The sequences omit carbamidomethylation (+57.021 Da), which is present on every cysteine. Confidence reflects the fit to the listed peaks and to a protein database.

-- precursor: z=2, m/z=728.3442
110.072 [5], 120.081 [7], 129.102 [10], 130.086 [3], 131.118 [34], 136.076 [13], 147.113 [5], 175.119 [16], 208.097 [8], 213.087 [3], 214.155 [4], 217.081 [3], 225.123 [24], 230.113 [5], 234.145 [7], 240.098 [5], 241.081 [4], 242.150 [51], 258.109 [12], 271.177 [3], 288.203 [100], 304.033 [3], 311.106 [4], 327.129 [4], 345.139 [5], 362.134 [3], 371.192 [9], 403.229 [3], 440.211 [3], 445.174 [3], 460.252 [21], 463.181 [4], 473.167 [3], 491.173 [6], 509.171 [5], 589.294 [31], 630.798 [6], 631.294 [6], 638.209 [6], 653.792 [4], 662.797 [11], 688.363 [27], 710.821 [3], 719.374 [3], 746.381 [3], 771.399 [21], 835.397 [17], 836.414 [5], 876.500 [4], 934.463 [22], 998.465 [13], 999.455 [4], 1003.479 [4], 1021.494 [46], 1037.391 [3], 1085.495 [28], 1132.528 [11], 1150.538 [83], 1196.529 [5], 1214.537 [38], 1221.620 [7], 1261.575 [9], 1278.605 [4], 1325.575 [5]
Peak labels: 175.119 y1, 288.203 y2, 403.229 y3, 460.252 y4, 589.294 y5, 688.363 y6, 835.397 y7, 998.465 y8, 1085.495 y9, 1214.537 y10, 242.150 b2, 371.192 b3, 271.177 y2-NH3, 771.399 y7-CH4SO, 934.463 y8-CH4SO, 1021.494 y9-CH4SO, 1150.538 y10-CH4SO, 1196.529 y10-H2O, 1325.575 y11-NH3, 662.797 y11-H2O++, 225.123 b2-NH3, 440.211 b4-H2O, 214.155 a2, 217.081 int. ES, 230.113 int. QE-CO, 240.098 int. QE-H2O, 258.109 int. QE, 311.106 int. YM(ox), 327.129 int. QES-H2O, 345.139 int. QES, 136.076 imm(Y)
Proposed peptides:
1) IQESYM(ox)VEGDLR - 0.99
Calculated mass: 1454.6711 Da; Matched intensity: 76%; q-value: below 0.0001; Precursor neutral mass: 1454.674 Da

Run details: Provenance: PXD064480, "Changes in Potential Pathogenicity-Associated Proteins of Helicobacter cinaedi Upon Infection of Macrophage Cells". The sample material stems from Helicobacter cinaedi CCUG 18818 = ATCC BAA-847. The sample: strain: ATCC BAA-847. Proteolysis: trypsin. What were the spectra measured on? Q Exactive HF.